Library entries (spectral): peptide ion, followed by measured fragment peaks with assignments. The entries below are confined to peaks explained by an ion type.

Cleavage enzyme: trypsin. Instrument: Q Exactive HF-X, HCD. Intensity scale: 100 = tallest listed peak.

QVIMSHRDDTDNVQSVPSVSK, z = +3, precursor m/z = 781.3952
101.073,5 a1
129.104,14 y1-H2O
130.088,5 y1-NH3
147.115,13 y1
200.142,42 a2
210.126,10 b2-H2O
228.137,29 b2
234.148,21 y2
323.212,6 b3-H2O
324.195,6 b3-NH3
341.222,11 b3
371.196,6 int SVPS
499.296,5 y5-H2O
517.305,62 y5
533.251,6 b9-NH3++
616.374,7 y6
640.799,9 b11-H2O++
641.292,14 b11-NH3++
649.804,6 b11++
697.819,5 b12-H2O++
698.312,28 b12-NH3++
703.407,22 y7
706.824,13 b12++
747.846,17 b13-NH3++
756.356,12 b13++
775.392,56 precursor-H2O+++
775.723,100 precursor-NH3+++
811.877,10 b14-NH3++
814.442,9 y8-NH3
820.387,5 b14++
831.467,22 y8
854.899,7 b15-H2O++
855.396,11 b15-NH3++
892.441,7 y16++
904.442,8 b16-H2O++
904.933,10 b16-NH3++
935.961,15 y17++
1001.482,23 y18++
1044.585,7 y10
1058.024,37 y19++
Assignment confidence: firm, 99%

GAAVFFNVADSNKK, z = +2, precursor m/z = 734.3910
101.072,11 a2
120.083,20 Imm-F
129.068,16 b2
129.104,26 y1-H2O
147.115,26 y1
200.105,100 b3
271.179,37 a4
299.176,40 b4
446.243,16 b5
476.283,33 y4
585.310,25 y10++
591.320,12 y5
662.357,32 y6
761.425,15 y7
875.469,38 y8
1022.537,53 y9
1169.609,59 y10
Assignment confidence: firm, 99%